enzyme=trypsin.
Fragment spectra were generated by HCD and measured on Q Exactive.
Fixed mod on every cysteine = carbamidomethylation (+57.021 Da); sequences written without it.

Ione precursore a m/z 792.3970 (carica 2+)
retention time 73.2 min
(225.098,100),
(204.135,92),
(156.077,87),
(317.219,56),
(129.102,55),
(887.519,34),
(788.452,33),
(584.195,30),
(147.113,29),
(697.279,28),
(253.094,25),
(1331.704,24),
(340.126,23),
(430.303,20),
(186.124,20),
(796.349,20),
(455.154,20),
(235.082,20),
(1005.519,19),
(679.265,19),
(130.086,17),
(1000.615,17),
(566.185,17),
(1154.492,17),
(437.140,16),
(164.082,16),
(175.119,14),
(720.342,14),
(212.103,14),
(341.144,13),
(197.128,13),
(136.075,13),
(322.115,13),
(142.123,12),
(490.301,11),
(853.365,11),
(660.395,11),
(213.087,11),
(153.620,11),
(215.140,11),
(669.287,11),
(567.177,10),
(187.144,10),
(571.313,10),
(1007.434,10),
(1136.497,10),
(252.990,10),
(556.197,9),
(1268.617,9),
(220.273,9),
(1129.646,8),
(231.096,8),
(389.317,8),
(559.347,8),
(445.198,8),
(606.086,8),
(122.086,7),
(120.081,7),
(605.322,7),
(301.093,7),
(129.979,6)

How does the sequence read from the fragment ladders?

The 2+ precursor at m/z 792.3970 corresponds to a neutral mass of 1582.779 Da.

Start at 19.018 (water plus a proton) and follow the y series from the C-terminus:
y1 147.113: +128.095 = K
y2 204.135: +57.022 = G
y3 317.219: +113.084 = L/I
y4 430.303: +113.084 = L/I
y5 559.347: +129.044 = E
y6 660.395: +101.048 = T
y(n) 788.452: +128.057 = possibly Q, or A + G (order not shown)
y(n) 887.519: +99.067 = V
y(n) 1000.615: +113.096 = L/I
y(n) 1129.646: +129.031 = E
y(n) 1331.704: +202.058 = possibly A + M, or D + S (order not shown)
From the final y ion to the whole peptide (MH+): 252.08 = possibly D + H (order not shown)

The b ladder begins at 1.007 (a proton) and is read from the N-terminus:
b2 253.094: +252.087 = possibly D + H (order not shown)
b3 340.126: +87.032 = S
b4 455.154: +115.028 = D
b5 584.195: +129.041 = E
b6 697.279: +113.084 = L/I
b7 796.349: +99.070 = V
b8 853.365: +57.016 = G
b(n) 1154.492: +301.127 = a gap (residues unknown)

Between the cleavages of b 853.365 and y 660.395, by the precursor mass: 71.03 = A

Reading, N- to C-terminus: [gap 252.087]SDELVGATELLGK (unresolved stretches are given as masses). Each L may be isoleucine.

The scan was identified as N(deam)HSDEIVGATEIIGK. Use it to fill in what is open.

N(deam)H accounts for the 252.087 gap (calc. 252.086).
The whole peptide comes to 1582.784 Da, against 1582.779 measured.

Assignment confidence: secure
Peak identities:
147.113: y1
204.135: y2
317.219: y3
430.303: y4
559.347: y5
660.395: y6
788.452: y8
887.519: y9
1000.615: y10
1129.646: y11
1331.704: y13
253.094: b2
340.126: b3
455.154: b4
584.195: b5
697.279: b6
796.349: b7
853.365: b8
1154.492: b11
129.102: y1-18
130.086: y1-17
186.124: y2-18
235.082: b2-18
322.115: b3-18
437.140: b4-18
566.185: b5-18
679.265: b6-18
1007.434: b10-18
1136.497: b11-18
225.098: a2
556.197: a5
669.287: a6
213.087: TE-18 internal
231.096: TE internal